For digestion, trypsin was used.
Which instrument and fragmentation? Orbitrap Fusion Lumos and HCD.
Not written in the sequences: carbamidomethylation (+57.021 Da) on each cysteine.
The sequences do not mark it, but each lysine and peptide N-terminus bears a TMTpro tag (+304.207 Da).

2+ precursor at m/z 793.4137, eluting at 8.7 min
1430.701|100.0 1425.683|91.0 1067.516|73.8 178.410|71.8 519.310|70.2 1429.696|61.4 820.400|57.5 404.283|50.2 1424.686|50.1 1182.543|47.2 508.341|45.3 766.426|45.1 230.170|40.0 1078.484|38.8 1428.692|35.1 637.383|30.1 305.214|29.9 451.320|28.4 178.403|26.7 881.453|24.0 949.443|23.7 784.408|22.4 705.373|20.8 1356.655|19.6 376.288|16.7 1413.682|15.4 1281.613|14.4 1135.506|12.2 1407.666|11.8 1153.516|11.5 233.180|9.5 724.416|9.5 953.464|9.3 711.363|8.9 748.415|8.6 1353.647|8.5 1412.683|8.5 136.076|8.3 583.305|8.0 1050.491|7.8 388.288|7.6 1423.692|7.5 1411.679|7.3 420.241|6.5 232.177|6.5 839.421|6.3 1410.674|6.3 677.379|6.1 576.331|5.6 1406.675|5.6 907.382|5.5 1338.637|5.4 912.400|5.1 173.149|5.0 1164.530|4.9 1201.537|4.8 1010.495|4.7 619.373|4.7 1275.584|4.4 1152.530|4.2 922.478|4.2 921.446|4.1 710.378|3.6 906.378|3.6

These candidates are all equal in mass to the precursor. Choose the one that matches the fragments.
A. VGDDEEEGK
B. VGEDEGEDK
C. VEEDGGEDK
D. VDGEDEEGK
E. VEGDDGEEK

Answer D: VDGEDEEGK. Matching b and y ions: 12 for A, 6 for B, 4 for C, 16 for D and 8 for E.

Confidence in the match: confident
Explained peaks: 305.214 -> intact tag, 376.288 -> a1, 404.283 -> b1, 451.320 -> y1, 508.341 -> y2, 519.310 -> b2, 576.331 -> b3, 619.373 -> y3-18, 637.383 -> y3, 677.379 -> a4, 705.373 -> b4, 748.415 -> y4-18, 766.426 -> y4, 784.408 -> prec-18^2+, 820.400 -> b5, 881.453 -> y5, 921.446 -> a6, 949.443 -> b6, 1010.495 -> y6, 1050.491 -> y7-17, 1067.516 -> y7, 1078.484 -> b7, 1135.506 -> b8, 1164.530 -> y8-18, 1182.543 -> y8